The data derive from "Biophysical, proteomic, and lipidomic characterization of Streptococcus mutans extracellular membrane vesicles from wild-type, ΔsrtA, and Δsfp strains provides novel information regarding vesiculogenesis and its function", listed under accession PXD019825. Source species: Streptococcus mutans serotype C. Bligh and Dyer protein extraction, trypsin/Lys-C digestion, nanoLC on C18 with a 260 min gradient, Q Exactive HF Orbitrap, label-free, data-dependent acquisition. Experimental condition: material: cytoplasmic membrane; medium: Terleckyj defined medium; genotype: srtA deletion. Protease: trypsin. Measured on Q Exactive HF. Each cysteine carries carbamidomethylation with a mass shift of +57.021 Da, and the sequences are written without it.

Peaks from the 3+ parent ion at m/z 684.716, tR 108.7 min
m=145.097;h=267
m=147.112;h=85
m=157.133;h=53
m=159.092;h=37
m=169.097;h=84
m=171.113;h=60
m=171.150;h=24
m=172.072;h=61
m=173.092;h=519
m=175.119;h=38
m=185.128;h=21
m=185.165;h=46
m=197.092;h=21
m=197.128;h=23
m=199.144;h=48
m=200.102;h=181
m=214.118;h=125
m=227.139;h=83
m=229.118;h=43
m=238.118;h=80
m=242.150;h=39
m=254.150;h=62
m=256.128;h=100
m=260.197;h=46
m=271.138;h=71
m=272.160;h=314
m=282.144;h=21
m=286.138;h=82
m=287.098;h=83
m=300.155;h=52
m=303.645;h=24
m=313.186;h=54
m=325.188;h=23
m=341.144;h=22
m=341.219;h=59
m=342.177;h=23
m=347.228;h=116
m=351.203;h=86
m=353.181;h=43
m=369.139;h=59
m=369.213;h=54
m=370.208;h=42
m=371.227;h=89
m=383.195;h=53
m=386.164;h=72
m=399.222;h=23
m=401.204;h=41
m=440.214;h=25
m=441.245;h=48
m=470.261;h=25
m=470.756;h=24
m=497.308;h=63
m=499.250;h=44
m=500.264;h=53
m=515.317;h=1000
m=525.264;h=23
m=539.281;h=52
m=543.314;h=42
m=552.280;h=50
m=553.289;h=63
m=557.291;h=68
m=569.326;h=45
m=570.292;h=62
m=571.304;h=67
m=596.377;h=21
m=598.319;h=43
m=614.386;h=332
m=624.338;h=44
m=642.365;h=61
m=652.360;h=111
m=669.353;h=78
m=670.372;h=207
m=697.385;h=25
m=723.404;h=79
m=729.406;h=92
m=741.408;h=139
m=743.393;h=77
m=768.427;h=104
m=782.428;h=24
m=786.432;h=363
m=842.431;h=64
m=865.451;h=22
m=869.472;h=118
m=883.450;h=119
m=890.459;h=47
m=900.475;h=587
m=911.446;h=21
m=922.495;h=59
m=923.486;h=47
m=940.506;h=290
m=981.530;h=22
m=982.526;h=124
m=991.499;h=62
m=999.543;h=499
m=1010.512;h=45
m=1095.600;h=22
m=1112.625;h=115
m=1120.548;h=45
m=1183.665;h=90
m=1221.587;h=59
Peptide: TAVVEGLAQAIVNGDVPASIK
Estimated confidence: firm
Formula: C90H154N24O30
Backbone bonds with an ion: 18 of 20
Source protein: ATP-dependent Clp protease ATP-binding subunit (IGS65_003420, A0AAX1K4C1)
Protein positions: 129-149
Protein's organism: Streptococcus mutans
Precursor neutral mass: 2051.126 Da
Residues the ladder does not order: T1-A2, P17-A18
Peak annotations: a2 at 145.097 | y1 at 147.112 | int(LA-CO) at 157.133 | int(PA) at 169.097 | int(AV) at 171.113 | int(VV-CO) at 171.150 | int(NG) at 172.072 | b2 at 173.092 | int(LA) at 185.128 | int(VP) at 197.128 | int(VV) at 199.144 | int(AQ) at 200.102 | int(VN) at 214.118 | int(VE) at 229.118 | int(PAS-H2O) at 238.118 | int(GLA) at 242.150 | b3-H2O at 254.150 | int(PAS) at 256.128 | y2 at 260.197 | int(AQA) at 271.138 | b3 at 272.160 | int(EGL-H2O) at 282.144 | int(VEG) at 286.138 | int(NGD) at 287.098 | int(EGL) at 300.155 | int(LAQ) at 313.186 | y3 at 347.228 | int(PASI) at 369.213 | int(GLAQ) at 370.208 | b4 at 371.227 | int(VNGD) at 386.164 | int(AVVE) at 399.222 | y5-H2O at 497.308 | b5 at 500.264 | y5 at 515.317 | b6-H2O at 539.281 | b6 at 557.291 | y6-H2O at 596.377 | y6 at 614.386 | b7-H2O at 652.360 | b7 at 670.372 | b8-H2O at 723.404 | y7 at 729.406 | b8 at 741.408 | y8-H2O at 768.427 | y8 at 786.432 | b9 at 869.472 | y9-NH3 at 883.450 | y9 at 900.475 | b10-H2O at 922.495 | b10-NH3 at 923.486 | b10 at 940.506 | y10-H2O at 981.530 | y10 at 999.543 | y11-NH3 at 1095.600 | y11 at 1112.625 | y12 at 1183.665